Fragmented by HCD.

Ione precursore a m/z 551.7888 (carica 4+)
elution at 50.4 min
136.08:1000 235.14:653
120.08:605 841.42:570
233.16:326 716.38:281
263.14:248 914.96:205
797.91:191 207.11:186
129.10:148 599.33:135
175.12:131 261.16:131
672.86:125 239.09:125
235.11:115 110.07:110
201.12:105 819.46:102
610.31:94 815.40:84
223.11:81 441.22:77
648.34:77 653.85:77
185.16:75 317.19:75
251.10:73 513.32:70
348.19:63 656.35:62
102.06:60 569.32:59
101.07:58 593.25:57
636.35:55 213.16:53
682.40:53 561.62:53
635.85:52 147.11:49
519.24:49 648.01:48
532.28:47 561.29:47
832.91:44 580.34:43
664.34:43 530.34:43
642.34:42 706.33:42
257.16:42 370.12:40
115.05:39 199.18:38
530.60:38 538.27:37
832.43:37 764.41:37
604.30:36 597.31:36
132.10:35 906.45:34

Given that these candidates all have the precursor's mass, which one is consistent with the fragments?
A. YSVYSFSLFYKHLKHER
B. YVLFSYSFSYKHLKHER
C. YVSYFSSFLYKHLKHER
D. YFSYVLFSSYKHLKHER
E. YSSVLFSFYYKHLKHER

YVLFSYSFSYKHLKHER, choice B. Matched ions (b and y): 6 for A, 16 for B, 7 for C, 7 for D and 6 for E.

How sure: 0.99
Interpreted peaks:
y1 175.12
y3 441.22
y4 569.32
y5 682.40
y6 819.46
y9++ 599.33
y10++ 672.86
y11++ 716.38
y12++ 797.91
y12+++ 532.28
y13++ 841.42
y13+++ 561.29
y14++ 914.96
y14+++ 610.31
y15+++ 648.01
b2 263.14
y10-NH3++ 664.34
y13-H2O++ 832.43
y13-NH3++ 832.91
y14-NH3++ 906.45
a2 235.14
internal VL-CO 185.16
internal FS-CO 207.11
internal VL 213.16
internal SY-CO 223.11
internal LF-CO 233.16
internal FS 235.11
internal SY 251.10
internal LF 261.16
internal LFS 348.19
immonium E 102.06
immonium H 110.07
immonium F 120.08
immonium Y 136.08
y13+++ 13C 561.62
y15+++ 13C 648.34